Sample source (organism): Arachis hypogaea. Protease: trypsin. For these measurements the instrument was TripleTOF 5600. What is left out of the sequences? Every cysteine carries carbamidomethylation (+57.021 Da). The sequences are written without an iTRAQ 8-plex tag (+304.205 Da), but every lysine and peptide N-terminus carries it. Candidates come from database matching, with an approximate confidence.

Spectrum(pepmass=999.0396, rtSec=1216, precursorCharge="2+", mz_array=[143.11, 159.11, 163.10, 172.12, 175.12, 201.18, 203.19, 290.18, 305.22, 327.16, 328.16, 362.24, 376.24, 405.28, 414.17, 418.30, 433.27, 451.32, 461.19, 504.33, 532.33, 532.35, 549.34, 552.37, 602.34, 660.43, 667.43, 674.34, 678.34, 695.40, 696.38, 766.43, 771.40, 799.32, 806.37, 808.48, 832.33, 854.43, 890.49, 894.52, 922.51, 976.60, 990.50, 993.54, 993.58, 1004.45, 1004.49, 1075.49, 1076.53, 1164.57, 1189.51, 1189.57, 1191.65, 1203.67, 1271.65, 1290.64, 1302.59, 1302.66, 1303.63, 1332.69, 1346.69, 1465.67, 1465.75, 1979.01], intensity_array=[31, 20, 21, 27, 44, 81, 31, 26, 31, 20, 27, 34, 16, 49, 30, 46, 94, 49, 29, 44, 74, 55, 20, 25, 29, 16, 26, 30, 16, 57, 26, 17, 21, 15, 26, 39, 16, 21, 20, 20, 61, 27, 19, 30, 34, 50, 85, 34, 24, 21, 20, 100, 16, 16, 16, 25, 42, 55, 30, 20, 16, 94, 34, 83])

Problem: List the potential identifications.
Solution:
* GAVYLNAPTGATVGMDR	very strong, 99%

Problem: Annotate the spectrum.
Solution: {"y1": 175.12, "y8": 806.37, "y10": 1004.49, "y12": 1189.57, "y13": 1302.66, "b1": 362.24, "b2": 433.27, "b3": 532.33, "b4": 695.40, "b5": 808.48, "b7": 993.58, "b9": 1191.65, "y4-NH3": 461.19, "a2": 405.28, "parent-NH3++": 990.50}

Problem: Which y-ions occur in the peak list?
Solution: y1, y8, y10, y12 and y13.

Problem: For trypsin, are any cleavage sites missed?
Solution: No, none.

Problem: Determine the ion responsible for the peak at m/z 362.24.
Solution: At m/z 362.24: b1, corresponding to the first residue (G), charge 1+.

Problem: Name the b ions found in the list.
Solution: b1, b2, b3, b4, b5, b7 and b9.